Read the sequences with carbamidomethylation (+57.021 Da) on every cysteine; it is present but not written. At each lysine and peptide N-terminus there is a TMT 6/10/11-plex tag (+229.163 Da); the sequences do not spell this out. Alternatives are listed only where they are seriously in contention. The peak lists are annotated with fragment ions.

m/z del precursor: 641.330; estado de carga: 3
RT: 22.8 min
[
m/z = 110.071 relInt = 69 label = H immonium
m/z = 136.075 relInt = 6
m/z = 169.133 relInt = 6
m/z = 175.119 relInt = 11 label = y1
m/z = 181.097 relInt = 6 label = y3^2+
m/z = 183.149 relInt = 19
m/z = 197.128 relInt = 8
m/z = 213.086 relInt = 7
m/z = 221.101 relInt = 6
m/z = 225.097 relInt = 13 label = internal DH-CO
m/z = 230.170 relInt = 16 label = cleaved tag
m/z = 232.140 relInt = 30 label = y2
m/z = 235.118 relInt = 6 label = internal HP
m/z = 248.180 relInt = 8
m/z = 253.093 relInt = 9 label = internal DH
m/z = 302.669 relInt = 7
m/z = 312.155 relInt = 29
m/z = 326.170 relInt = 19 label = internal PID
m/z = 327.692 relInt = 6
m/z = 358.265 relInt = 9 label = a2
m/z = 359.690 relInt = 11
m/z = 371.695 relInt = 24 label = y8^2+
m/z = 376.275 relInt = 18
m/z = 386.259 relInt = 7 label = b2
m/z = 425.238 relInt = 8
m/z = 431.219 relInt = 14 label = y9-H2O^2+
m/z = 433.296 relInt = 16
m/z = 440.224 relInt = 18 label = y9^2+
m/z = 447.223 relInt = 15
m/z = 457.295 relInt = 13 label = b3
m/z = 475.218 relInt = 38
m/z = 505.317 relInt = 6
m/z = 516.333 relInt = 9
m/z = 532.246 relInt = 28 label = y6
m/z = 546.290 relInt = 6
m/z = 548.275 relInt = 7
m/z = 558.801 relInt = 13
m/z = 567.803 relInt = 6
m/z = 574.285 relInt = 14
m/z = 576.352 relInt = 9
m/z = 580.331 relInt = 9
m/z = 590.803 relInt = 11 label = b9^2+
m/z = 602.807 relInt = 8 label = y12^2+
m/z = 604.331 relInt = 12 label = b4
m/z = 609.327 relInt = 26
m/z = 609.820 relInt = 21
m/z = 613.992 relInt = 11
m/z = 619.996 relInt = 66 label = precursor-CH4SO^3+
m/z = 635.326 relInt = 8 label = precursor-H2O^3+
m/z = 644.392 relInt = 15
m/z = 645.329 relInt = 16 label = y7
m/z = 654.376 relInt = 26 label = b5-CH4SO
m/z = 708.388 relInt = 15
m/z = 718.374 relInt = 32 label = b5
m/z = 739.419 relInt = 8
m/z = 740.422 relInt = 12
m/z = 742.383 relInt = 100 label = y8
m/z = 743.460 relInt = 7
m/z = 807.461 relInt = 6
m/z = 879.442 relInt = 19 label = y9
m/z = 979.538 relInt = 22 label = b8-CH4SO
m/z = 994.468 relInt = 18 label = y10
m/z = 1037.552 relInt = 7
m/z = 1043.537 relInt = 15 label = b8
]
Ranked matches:
1) GVAM(ox)NPIDHPLGGGEGR | 0.99
Modified residues: oxidation on M4
Formula: C78[13C]4H133N24[15N]O26S
Theoretical neutral mass: 1920.9679 Da
Bonds covered: 12 of 16
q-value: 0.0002
Protein: Large ribosomal subunit protein uL2 (rplB, A0A6P1ZCN1)
Position in protein: 222-238
Protein's organism: Oceanidesulfovibrio marinus
Precursor neutral mass: 1920.968 Da
Residues whose order the peaks leave open: G1-V2, P6-I7

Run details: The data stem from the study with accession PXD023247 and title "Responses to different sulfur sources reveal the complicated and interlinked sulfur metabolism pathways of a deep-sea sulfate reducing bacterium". Source organism: Oceanidesulfovibrio marinus. The protease used was trypsin. Fragmentation: HCD; instrument: Q Exactive Plus.